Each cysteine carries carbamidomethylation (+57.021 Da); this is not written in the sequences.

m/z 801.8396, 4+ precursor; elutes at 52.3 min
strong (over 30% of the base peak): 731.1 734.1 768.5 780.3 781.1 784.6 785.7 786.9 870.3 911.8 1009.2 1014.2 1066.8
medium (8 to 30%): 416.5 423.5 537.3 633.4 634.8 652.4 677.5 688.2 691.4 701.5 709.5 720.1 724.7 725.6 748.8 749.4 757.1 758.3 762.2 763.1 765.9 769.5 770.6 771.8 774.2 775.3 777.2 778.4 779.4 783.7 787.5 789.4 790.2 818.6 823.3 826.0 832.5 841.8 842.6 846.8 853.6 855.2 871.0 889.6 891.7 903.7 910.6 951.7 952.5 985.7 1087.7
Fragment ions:
y(16)^2 870.3
y(17)^2 951.7
y(18)^2 1009.2
y(19)^2 1066.8
y(21)^3 784.6
b(7) 633.4
b(11)^2 537.3
b(13)^2 652.4
b(14)^2 734.1
b(8)-H2O 778.4
b(8)-H2O+i 779.4
Assignment: R[Methyl]GAYGGGYGGYDDYGGYNDGYGFGSDR[Methyl]FGR (confidence 0.35); alternatively another sequence or form (confidence 0.65)
Measured neutral mass: 3203.329 Da

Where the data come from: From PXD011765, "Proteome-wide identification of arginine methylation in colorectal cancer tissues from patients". Sample origin: Homo sapiens. Experimental condition: material: colon tumour tissue, pooled from 10 patients; clinical group: colorectal cancer stage II and III. The peptides come from proteins digested with trypsin. Acquisition: CID on LTQ Orbitrap Velos. Fragment tolerance: 0.5 m/z.